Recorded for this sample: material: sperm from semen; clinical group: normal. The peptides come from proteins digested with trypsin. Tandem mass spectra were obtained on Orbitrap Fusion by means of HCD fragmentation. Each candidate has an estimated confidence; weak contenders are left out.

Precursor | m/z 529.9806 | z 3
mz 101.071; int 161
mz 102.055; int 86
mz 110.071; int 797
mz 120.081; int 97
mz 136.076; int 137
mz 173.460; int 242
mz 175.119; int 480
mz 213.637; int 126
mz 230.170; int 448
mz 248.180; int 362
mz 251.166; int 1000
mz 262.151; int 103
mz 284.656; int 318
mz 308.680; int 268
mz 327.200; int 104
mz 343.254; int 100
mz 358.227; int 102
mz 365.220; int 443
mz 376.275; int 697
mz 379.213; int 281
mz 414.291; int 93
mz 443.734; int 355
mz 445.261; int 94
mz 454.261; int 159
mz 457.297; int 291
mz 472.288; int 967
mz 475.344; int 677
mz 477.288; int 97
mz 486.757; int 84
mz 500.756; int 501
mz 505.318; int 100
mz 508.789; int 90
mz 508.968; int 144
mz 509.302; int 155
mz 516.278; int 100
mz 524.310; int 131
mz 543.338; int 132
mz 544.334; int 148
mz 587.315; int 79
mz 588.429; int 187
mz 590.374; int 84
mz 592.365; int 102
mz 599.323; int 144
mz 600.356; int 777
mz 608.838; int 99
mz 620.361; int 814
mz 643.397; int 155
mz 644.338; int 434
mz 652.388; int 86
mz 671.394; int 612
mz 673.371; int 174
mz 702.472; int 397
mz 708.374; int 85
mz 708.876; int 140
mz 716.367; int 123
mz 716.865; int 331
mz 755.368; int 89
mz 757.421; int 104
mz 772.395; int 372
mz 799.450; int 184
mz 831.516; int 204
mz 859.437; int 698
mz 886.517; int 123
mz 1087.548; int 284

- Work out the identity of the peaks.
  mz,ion
376.275,y1 +K(tmt)
475.344,y2 +V
588.429,y3 +I
702.472,y4 +N
831.516,y5 +E
457.297,b2 +(tmt)-NL
620.361,b3 +Y
757.421,b4 +H
379.213,b4++
443.734,b5++ +E
500.756,b6++ +N
592.365,a3
524.310,prec-NH3+++
102.055,Imm-E
110.071,Imm-H
136.076,Imm-Y
230.170,whole tag

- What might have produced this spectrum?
    (tmt)-NLYHENIVK(tmt) (0.99)

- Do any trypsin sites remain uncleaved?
  It has none.